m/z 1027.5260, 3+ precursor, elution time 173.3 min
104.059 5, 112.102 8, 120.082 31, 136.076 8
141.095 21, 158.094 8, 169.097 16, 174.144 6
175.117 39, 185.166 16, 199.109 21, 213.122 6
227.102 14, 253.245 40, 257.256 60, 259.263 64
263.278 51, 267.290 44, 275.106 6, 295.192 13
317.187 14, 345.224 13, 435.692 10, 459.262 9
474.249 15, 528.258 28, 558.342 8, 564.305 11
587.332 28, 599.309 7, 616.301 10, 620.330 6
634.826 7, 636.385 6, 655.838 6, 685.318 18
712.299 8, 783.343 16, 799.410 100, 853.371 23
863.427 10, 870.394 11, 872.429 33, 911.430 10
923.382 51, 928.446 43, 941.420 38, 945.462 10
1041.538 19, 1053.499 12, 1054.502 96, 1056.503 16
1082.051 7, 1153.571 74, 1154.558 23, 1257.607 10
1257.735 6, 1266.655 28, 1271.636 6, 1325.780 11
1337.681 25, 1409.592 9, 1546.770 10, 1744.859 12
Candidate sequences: {"(tmtpro)-SC(cam)C(cam)ASALVLAPEFLESLEPDLPAMR": 0.90}
Modifications: a TMTpro tag on the N-terminus, carbamidomethylation on C2 and carbamidomethylation on C3 | Elemental formula: C128[13C]7H219N31[15N]2O42S3 | Explained intensity: 50% | Bonds covered: 15 of 24 | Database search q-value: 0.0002 | Neutral mass: 3079.556 Da | Stretches of unproven order: S1-C3, P11-L14, E15-S16, P19-D20, P22-M24
Peaks accounted for: immonium F = 120.08 | y1-17 = 158.09 | internal AP = 169.10 | y1 = 175.12 | internal PE-28 = 199.11 | internal PE = 227.10 | y4 = 474.25 | y5 = 587.33 | b3 = 712.30 | b4 = 783.34 | y7 = 799.41 | y15-18^2 = 863.43 | b5 = 870.39 | y15^2 = 872.43 | y8-17 = 911.43 | y8 = 928.45 | b6 = 941.42 | y9 = 1041.54 | b7 = 1054.50 | b8 = 1153.57 | y11 = 1257.61 | b9 = 1266.66 | b10 = 1337.68

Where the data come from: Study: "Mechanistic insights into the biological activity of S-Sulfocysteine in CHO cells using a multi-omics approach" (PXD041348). The sample originates from Cricetulus griseus. Experimental condition: run type: fraction series; strain: CHO-K1 GS; material: cells; extract: tryptic peptides, high pH reversed-phase fraction; fraction: fraction 3. Proteins were subjected to digestion with trypsin. MS/MS acquired on timsTOF Pro.